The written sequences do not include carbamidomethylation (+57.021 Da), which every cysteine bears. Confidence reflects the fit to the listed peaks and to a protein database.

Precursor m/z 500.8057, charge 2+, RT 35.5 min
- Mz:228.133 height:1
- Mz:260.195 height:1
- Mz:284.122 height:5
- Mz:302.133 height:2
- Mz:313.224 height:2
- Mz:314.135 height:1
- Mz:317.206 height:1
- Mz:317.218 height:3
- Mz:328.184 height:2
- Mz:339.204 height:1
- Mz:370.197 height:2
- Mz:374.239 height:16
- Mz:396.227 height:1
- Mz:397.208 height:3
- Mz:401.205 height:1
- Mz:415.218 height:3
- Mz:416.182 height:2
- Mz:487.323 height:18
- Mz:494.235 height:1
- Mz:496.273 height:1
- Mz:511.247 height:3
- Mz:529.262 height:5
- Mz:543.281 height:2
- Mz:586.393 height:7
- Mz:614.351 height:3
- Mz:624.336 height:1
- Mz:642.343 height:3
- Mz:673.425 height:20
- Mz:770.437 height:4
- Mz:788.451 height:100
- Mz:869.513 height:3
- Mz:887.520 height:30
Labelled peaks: 260.195 [y2] | 317.218 [y3] | 374.239 [y4] | 487.323 [y5] | 586.393 [y6] | 673.425 [y7] | 788.451 [y8] | 887.520 [y9] | 328.184 [b3] | 415.218 [b4] | 770.437 [y8-H2O] | 869.513 [y9-H2O] | 397.208 [b4-H2O] | 496.273 [b5-H2O] | 228.133 [internal-LGG] | 284.122 [internal-VDS-H2O] | 302.133 [internal-VDS] | 401.205 [internal-VDSV]
Candidate: IVDSVLGGLK
Match confidence: secure
Formula: C45H81N11O14
Calculated mass: 999.5964 Da
Error: +0.4 ppm
Intensity explained: 89%
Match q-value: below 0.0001
Source protein: non-specific protein-tyrosine kinase (CCNA_00163, A0A0H3C4L4)
Residues: 158-167
Taxon: Caulobacter vibrioides

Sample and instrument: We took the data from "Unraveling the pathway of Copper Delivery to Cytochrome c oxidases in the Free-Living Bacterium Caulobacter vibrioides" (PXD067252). The specimen is from Caulobacter vibrioides NA1000. Proteins were digested with trypsin. Acquisition instrument: timsTOF Pro.